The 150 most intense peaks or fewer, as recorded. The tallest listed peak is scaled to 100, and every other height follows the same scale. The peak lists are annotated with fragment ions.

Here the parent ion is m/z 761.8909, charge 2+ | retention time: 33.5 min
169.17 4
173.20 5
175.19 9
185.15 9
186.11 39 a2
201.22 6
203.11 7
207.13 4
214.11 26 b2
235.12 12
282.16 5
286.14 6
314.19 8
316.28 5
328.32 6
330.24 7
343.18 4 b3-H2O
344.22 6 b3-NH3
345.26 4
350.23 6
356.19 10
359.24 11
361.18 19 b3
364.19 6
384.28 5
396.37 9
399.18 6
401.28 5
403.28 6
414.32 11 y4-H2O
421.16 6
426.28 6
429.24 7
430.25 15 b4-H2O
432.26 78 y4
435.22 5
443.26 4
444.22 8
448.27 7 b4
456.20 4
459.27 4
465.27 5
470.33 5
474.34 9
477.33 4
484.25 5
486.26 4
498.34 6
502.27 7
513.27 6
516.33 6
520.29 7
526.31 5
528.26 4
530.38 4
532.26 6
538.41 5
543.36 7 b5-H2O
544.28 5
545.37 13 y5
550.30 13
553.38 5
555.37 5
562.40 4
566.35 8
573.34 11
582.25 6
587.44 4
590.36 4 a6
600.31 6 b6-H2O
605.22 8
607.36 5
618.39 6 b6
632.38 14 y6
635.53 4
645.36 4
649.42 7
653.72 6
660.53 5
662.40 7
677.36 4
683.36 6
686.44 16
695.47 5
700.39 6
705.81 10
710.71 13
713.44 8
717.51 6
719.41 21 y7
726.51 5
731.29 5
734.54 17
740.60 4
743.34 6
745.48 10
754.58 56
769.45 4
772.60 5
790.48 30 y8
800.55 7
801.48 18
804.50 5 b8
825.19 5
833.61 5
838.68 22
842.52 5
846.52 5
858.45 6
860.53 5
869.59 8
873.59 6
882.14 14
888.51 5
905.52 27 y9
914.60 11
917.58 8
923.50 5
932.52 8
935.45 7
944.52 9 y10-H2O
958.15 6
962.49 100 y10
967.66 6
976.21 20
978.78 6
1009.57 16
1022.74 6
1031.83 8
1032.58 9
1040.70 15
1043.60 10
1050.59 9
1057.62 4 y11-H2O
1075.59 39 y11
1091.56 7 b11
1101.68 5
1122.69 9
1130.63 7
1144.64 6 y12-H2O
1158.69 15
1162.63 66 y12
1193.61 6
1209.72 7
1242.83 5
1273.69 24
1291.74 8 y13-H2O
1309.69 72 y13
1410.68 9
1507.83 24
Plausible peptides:
1) NVFSLGDASSLPTSK, secure, 99%
Observed mass: 1521.767 Da | Order taken from the database: N1-V2, P12-K15

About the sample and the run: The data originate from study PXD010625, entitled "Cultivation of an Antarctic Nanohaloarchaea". Recorded for this sample: run type: fraction series; organism: Candidatus Nanohaloarchaeum antarcticus with Halorubrum lacusprofundi (enrichment co-culture); material: cells (whole cell protein extract); extract: SDS-PAGE gel slice, in-gel trypsin digest; fraction: gel slice below 52 kDa. The proteins had been digested by trypsin. The mass spectrometer was Orbitrap Fusion Lumos. MS2 resolution: low (0.5 m/z tolerance).